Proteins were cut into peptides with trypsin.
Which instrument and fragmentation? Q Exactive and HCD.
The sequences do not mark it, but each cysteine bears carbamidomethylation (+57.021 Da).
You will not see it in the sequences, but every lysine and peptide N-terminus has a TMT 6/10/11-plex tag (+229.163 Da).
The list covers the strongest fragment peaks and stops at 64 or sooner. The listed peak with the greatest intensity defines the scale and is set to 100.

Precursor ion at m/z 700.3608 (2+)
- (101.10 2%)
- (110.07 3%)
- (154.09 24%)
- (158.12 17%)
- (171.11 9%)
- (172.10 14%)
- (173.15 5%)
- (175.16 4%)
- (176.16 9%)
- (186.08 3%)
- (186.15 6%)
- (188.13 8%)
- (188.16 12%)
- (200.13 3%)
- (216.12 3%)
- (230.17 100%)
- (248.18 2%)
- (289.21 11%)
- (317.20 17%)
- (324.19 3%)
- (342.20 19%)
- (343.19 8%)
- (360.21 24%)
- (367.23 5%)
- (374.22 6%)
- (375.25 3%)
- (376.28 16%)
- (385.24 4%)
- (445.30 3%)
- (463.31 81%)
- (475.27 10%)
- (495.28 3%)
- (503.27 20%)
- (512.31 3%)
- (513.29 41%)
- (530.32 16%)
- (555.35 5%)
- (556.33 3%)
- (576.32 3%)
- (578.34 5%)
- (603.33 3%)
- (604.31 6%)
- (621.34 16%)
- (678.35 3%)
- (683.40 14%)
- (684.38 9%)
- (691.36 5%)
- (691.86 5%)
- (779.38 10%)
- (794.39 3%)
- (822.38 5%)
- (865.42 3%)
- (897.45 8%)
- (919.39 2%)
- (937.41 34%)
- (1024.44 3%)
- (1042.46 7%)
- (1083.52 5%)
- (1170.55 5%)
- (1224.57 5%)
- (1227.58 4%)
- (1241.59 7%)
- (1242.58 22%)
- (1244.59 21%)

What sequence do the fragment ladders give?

Neutral precursor mass: 1398.707 Da, from m/z 700.3608 at charge 2+.

With water plus a proton (19.018) as the starting point, the y ladder from the C-terminus reads:
y1 376.28: +357.26 = K(+229.16)
y2 463.31: +87.03 = S
y3 578.34: +115.03 = D
y? 897.45: +319.11 = an open gap
y? 1083.52: +186.07 = a gap consistent with W, or A + D, or E + G
MH+ exceeds the last y ion by 316.19, corresponding to S with the terminal +229.16

With a proton (1.007) as the starting point, the b ladder from the N-terminus reads:
b1 317.20: +316.19 = S with the terminal +229.16
b2 374.22: +57.02 = G
b3 503.27: +129.05 = E
b4 604.31: +101.04 = T
b? 822.38: +218.07 = a gap consistent with A + M(+15.99), or M + S
b? 937.41: +115.03 = D
b? 1024.44: +87.03 = S
From the last b ion to the whole peptide (MH+, less water): 357.26 = K(+229.16)

Result: SGET[gap 218.07]DSK, incomplete where a mass is shown.

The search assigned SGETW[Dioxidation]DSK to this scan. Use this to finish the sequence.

The gap of 218.07 is W[Dioxidation], calculated 218.069.
Whole peptide: calculated 1398.703 Da, measured 1398.707.

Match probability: 0.90
Identified fragments: 230.17 intact tag; 463.31 y2; 937.41 b6; 503.27 b3; 317.20 b1; 376.28 y1; 289.21 a1; 475.27 a3; 779.38 y4-NH3; 897.45 y5; 604.31 b4; 374.22 b2; 1083.52 y7; 691.86 prec-H2O++ isotope; 691.36 prec-H2O++; 578.34 y3; 822.38 b5; 1024.44 b7; 445.30 y2-H2O; 794.39 a5; 576.32 a4; 919.39 b6-H2O